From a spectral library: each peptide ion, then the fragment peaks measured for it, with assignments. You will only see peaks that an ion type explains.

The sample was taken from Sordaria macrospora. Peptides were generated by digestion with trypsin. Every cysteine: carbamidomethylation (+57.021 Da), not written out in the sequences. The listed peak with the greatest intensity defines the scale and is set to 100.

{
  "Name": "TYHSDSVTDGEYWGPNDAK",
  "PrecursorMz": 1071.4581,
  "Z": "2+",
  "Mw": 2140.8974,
  "x": [147.111,218.150,225.098,237.124,327.130,333.175,340.127,384.162,402.177,489.209,544.275,583.285,584.269,586.226,601.295,604.235,673.259,691.266,762.345,772.327,787.374,790.335,873.379,891.381,930.401,930.892,939.405,950.438,1006.406,1062.951,1136.500,1174.463,1192.482,1251.529,1335.549,1337.530,1352.576,1355.545,1451.645,1452.648,1538.683,1541.626,1653.709,1723.688,1740.767,1877.770,1924.753],
  "abundance": [6,28,15,11,7,7,16,25,69,15,47,6,10,6,100,26,11,16,6,29,46,21,10,6,5,26,11,40,26,22,61,6,14,19,10,6,61,23,11,11,11,8,19,8,18,7,14],
  "ion": ["y1","y2","int. HS","a2","int. PND","y3","int. HSD","b3-18","b3","b4","y5","y6-18","y6-17","b5-18","y6","b5","b6-18","b6","a7","b7-18","y7","b7","b8-18","b8","y17-18^2","y17-17^2","y17^2","y8","b9","p-17^2","y10","b11-18","b11","y11","y12-17","b12-18","y12","b12","y13","y13 iso1","y14","b13","y15","y16-17","y16","y17","b17"]
}
How sure: 0.99